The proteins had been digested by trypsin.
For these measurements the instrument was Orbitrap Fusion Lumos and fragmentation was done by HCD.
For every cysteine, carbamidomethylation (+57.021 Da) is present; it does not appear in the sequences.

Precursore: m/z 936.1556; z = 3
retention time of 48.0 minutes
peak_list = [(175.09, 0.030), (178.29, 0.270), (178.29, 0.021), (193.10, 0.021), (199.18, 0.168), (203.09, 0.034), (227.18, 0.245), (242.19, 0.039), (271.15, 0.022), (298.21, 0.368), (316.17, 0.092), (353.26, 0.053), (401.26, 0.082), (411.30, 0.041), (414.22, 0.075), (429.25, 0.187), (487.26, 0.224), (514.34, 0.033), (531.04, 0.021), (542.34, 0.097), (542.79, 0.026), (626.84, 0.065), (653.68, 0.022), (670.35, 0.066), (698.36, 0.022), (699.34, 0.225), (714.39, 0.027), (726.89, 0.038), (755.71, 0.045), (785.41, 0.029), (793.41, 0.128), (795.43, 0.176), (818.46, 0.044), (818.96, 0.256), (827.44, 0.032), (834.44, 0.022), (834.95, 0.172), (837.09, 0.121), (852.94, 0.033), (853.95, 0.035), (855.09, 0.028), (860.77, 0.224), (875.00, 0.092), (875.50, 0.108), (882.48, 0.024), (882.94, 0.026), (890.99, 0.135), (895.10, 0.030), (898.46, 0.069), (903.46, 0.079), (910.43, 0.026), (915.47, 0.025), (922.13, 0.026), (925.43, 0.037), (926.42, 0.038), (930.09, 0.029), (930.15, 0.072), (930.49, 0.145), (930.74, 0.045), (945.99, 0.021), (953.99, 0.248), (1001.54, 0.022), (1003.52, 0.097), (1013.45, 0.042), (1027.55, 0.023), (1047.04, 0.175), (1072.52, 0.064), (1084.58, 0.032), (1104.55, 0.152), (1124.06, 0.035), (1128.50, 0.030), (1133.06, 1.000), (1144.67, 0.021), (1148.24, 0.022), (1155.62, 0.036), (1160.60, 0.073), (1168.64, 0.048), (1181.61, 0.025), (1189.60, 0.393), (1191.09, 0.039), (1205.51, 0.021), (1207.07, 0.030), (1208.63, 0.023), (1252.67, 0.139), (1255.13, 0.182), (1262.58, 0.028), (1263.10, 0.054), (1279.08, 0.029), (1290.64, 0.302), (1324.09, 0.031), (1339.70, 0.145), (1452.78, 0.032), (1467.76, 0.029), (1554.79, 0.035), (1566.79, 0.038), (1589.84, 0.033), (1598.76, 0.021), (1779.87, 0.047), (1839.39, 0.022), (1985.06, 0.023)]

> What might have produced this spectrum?
ILAMLGDSVTTDHISPAGSIKPDSPAGR
ID confidence: 99%

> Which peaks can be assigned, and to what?
* 175.09 = internal-AM-28
* 199.18 = a2
* 203.09 = internal-AM
* 227.18 = b2
* 242.19 = internal-IK
* 298.21 = b3
* 316.17 = internal-LAM
* 401.26 = a4
* 414.22 = y8^2+
* 429.25 = b4
* 487.26 = y5
* 514.34 = a5
* 542.34 = b5
* 542.79 = y11^2+
* 626.84 = y13^2+
* 670.35 = y14^2+
* 699.34 = y7
* 714.39 = b7
* 726.89 = y15^2+
* 795.43 = y16^2+
* 827.44 = y8
* 837.09 = y25^3+
* 852.94 = y17^2+
* 860.77 = y26^3+
* 882.48 = b9-18
* 898.46 = y27^3+
* 903.46 = y18^2+
* 930.15 = precursor-18^3+
* 930.49 = precursor-17^3+
* 953.99 = y19^2+
* 1001.54 = b10
* 1003.52 = y20^2+
* 1027.55 = y10
* 1047.04 = y21^2+
* 1084.58 = y11
* 1104.55 = y22^2+
* 1124.06 = y23-18^2+
* 1133.06 = y23^2+
* 1155.62 = y12
* 1160.60 = b23^2+
* 1189.60 = y24^2+
* 1252.67 = y13
* 1255.13 = y25^2+
* 1290.64 = y26^2+
* 1339.70 = y14
* 1452.78 = y15
* 1467.76 = b14
* 1554.79 = b15
* 1589.84 = y16